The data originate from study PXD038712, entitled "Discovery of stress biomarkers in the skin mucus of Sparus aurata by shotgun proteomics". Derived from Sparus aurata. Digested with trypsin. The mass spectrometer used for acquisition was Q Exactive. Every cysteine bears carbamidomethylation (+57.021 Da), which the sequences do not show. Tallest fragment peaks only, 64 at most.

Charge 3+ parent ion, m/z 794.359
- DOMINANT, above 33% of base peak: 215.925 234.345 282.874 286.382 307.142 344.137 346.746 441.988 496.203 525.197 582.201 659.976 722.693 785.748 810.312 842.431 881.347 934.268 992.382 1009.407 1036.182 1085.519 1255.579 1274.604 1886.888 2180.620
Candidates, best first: {"VADTRGLEQDSTVQAEVCDCK": "90%"}
Mods: only the fixed ones | Calculated mass: 2380.0635 Da | Backbone bonds with an ion: 7 of 20 | Source protein: Cadherin-1 (CDH1, A0A0E3DBY0) | Organism: Sparus aurata | Measured neutral mass: 2380.055 Da
Assignments: 307.142 = y2 +CK, 582.201 = y4 +CD, 810.312 = y6 +EV, 881.347 = y7 +A, 1009.407 = y8 +Q, 842.431 = b8, 1085.519 = b10 +QD, 992.382 = y8-NH3, 496.203 = y8-H2O²⁺, 1255.579 = b12-H2O